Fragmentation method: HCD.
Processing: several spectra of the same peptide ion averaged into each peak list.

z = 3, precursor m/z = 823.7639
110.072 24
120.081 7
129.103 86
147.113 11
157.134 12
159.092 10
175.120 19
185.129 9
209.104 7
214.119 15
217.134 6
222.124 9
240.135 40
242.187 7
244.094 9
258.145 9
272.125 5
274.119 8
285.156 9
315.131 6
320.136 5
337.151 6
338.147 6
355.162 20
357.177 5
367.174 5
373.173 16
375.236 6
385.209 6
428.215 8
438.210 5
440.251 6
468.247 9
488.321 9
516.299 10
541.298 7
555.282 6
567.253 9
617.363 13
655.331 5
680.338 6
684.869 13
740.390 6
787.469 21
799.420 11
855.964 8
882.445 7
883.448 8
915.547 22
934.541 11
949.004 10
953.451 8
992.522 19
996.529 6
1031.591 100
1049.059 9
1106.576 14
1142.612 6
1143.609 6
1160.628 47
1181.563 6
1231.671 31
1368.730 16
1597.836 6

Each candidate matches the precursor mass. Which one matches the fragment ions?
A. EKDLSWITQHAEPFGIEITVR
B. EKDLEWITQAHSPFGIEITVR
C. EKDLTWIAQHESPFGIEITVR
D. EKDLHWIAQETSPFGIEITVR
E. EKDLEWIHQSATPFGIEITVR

A
A count of matched b and y ions gives 22 for A, 14 for B, 13 for C, 13 for D and 13 for E.

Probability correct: 99%
Identified fragments: y1 (175.120), y3 (375.236), y4 (488.321), y5 (617.363), y7 (787.469), y8 (934.541), y9 (1031.591), y9^2 (516.299), y10 (1160.628), y11 (1231.671), y12 (1368.730), y12^2 (684.869), y14 (1597.836), y14^2 (799.420), y15^2 (855.964), y16^2 (949.004), y17^2 (992.522), y18^2 (1049.059), y19^2 (1106.576), b2 (258.145), b3 (373.173), b11^2 (655.331), y10-NH3 (1143.609), y13-NH3^2 (740.390), b2-H2O (240.135), b3-H2O (355.162), b4-H2O (468.247), b5-H2O (555.282), b7-NH3^2 (428.215), HA internal (209.104), SW internal (274.119), HAE-H2O internal (320.136), HAE internal (338.147), TQH internal (367.174), TQHA internal (438.210), imm(H) (110.072), imm(F) (120.081), imm(W) (159.092)